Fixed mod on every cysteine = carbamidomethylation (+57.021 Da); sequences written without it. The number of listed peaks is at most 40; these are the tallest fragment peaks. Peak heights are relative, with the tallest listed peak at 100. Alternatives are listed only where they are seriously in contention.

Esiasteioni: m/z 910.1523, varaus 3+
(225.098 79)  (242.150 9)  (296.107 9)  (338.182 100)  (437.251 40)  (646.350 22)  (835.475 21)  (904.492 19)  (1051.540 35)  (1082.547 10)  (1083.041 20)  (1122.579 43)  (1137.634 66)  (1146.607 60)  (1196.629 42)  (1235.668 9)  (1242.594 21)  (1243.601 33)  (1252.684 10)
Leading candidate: SHLVKEIDALGGAMALATDKSGIQFR
Confidence in the match: 90%
Next best: none close
Monoisotopic mass: 2727.4378 Da | Protein match: tRNA uridine 5-carboxymethylaminomethyl modification enzyme MnmG (mnmG, Q88RW8) | Protein positions: 58-83 | Residues whose order the peaks leave open: S1-H2, E6-A13, M14-A15, T18-D19, K20-R26
Annotation:
* 338.182 = b3
* 225.098 = b2
* 1146.607 = y22++
* 1122.579 = y10
* 437.251 = b4
* 1051.540 = y9
* 646.350 = b13++
* 835.475 = y7
* 1083.041 = y21++ 13C
* 904.492 = parent-NH3+++
* 1082.547 = y21++
* 1252.684 = y24++
* 1235.668 = y11
* 242.150 = internal-IQ

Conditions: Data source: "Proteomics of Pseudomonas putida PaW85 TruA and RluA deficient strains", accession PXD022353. The analysed material came from Pseudomonas putida KT2440. Sample conditions: strain: PaW85 (KT2440 isogenic); material: whole cells; genotype: rluA deletion; medium: M9 glucose + casamino acids; time: mid-log phase. The digesting enzyme was trypsin. Data acquired on LTQ Orbitrap XL.